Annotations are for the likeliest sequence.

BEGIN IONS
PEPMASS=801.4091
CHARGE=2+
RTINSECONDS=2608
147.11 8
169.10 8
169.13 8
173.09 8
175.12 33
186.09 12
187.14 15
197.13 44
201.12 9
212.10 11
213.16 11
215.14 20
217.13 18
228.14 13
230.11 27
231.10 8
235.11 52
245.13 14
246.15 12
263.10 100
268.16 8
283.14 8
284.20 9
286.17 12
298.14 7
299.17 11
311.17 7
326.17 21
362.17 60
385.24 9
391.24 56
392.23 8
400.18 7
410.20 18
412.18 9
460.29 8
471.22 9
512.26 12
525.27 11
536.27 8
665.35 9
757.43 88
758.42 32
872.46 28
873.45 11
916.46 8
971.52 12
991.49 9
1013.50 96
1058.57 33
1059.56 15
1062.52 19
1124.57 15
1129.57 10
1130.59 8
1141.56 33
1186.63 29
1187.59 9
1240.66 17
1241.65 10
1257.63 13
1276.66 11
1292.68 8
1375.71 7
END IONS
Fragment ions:
- 175.12: y1+ +R
- 246.15: y2+ +A
- 512.26: y4+ +HE
- 916.46: y7+ +YQI
- 1013.50: y8+ +P
- 1141.56: y9+ +Q
- 1240.66: y10+ +V
- 263.10: b2+ +DF
- 362.17: b3+ +V
- 1124.57: y9-NH3+
- 235.11: a2+
Peptide: DFVVQPYQIHEAR (prob. 99%)
Molecular formula: C73H108N20O21; Precursor mass error: +2.4 ppm; Matched intensity: 35%; Bonds covered: 8 of 12; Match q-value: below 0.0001; Protein's organism: Mycobacterium tuberculosis; Stretches of unproven order: D1-F2, Y7-I9, H10-E11

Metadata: The biological material was derived from Mycobacterium tuberculosis. Cells grown statically in Middlebrook 7H9 with OADC, bead-beating lysis, SDS/DTT, 1D SDS-PAGE, in-gel trypsin digestion (fractionated or total load), C18 cleanup; nano-LC C18 with Q Exactive HF, data-dependent top-25 HCD. Protein digestion was performed with trypsin.